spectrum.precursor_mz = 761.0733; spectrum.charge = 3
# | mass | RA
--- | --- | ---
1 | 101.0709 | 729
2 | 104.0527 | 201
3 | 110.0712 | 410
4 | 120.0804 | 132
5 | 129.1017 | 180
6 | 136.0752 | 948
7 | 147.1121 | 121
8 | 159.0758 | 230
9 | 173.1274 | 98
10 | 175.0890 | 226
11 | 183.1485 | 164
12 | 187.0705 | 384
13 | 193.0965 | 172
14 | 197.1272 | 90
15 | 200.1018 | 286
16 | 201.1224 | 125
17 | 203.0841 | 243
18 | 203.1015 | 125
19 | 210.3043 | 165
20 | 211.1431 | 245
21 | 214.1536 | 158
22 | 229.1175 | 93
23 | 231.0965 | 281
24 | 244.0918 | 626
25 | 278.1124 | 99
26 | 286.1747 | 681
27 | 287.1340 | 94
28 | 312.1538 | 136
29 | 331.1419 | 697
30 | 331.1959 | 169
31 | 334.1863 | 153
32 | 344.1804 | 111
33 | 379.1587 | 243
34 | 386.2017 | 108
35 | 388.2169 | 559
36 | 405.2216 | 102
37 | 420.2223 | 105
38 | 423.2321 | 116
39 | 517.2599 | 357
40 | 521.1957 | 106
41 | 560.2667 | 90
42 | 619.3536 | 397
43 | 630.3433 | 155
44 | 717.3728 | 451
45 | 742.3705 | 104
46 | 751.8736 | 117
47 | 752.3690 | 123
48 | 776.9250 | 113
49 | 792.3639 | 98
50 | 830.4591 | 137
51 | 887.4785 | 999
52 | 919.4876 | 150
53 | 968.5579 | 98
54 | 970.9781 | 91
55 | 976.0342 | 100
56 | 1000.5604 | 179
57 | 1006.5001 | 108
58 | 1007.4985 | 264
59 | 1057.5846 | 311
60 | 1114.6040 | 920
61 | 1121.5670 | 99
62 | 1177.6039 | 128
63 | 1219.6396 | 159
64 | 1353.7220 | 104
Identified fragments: {"y3 +PLG": 286.1747, "y4 +H": 423.2321, "y6 +PV": 619.3536, "y9 +HIV": 968.5579, "y12 +EQQ": 1353.7220, "y17 2+": 919.4876, "y18 2+ +I": 976.0342, "b2 +MA": 203.0841, "b3 +Q": 331.1419, "y4-H2O": 405.2216, "a2": 175.0890, "SAQ internal": 287.1340, "PVH internal": 334.1863, "SAQV internal": 386.2017, "Imm-Q": 101.0709, "Imm-M": 104.0527, "Imm-H": 110.0712}
Best candidate: MAQISAQVVEQQHIVPVHPLG
How sure: 90%
Formula: C101H165N29O29S
Precursor error: -3.0 ppm
Matched intensity: 29%
Cleavages seen: 8 of 20
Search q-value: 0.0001
Protein match: Very long-chain specific acyl-CoA dehydrogenase, mitochondrial (LOC116295518, A0A6P8HV19)
Residues: 614-634
Precursor neutral mass: 2280.198 Da
Specificity: one end was not made by the enzyme
Order not fixed by the main ion series: M1-A2, S5-V9, E10-Q12, H13-V15, P16-V17, P19-G21

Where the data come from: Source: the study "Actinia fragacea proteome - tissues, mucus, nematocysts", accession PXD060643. Material from Actinia fragacea was analysed. Proteolytic enzyme: trypsin. MS instrument: Q Exactive HF | fragmentation: HCD.